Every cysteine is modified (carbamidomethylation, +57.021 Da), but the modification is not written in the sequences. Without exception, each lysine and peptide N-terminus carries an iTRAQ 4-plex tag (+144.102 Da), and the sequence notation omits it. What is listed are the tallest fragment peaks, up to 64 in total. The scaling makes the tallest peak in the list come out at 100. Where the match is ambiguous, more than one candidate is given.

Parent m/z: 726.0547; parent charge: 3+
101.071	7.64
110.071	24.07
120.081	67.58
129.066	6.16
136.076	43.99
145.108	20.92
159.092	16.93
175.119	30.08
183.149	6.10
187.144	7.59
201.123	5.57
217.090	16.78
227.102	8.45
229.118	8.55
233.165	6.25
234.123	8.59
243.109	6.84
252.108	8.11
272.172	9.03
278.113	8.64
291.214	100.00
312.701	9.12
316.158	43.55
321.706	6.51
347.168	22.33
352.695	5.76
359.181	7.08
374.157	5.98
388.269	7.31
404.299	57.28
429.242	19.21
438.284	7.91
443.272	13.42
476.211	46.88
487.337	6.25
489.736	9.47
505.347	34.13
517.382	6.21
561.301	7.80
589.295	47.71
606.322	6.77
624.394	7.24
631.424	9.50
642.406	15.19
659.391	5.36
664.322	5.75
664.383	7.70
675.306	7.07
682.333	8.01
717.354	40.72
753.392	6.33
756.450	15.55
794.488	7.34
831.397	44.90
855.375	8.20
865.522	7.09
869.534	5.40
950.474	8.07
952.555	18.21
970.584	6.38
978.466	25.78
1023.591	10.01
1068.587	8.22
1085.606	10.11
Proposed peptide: SDEIQNFIDTLNHTLK
Chance of being right: 0.99
PTMs: only the fixed ones
Formula: C90[13C]6H154N24[15N]2O31
Calculated monoisotopic mass: 2175.1415 Da
Error: +0.3 ppm
Intensity explained: 63%
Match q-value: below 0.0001
Source protein: FSD1-like protein (Fsd1l, Q8BYN5)
Position in protein: 19-34
Identified fragments: 291.214 -> y1, 404.299 -> y2, 505.347 -> y3, 642.406 -> y4, 321.706 -> y4^2+, 756.450 -> y5, 869.534 -> y6, 970.584 -> y7, 1085.606 -> y8, 347.168 -> b2, 476.211 -> b3, 589.295 -> b4, 717.354 -> b5, 831.397 -> b6, 978.466 -> b7, 487.337 -> y3-18, 624.394 -> y4-18, 312.701 -> y4-18^2+, 1068.587 -> y8-17, 664.383 -> y10-18^2+, 561.301 -> a4, 950.474 -> a7, 201.123 -> internal ID-28, 229.118 -> internal ID, 243.109 -> internal QN, 252.108 -> internal NH, 101.071 -> immonium Q, 110.071 -> immonium H, 120.081 -> immonium F, 145.108 -> tag ion

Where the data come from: Sample organism: Mus musculus. Recorded for this sample: material: sperm; itraq mix: Cmtm4 knockout and wild type. The enzyme used for digestion was trypsin. The peptides were measured on Q Exactive.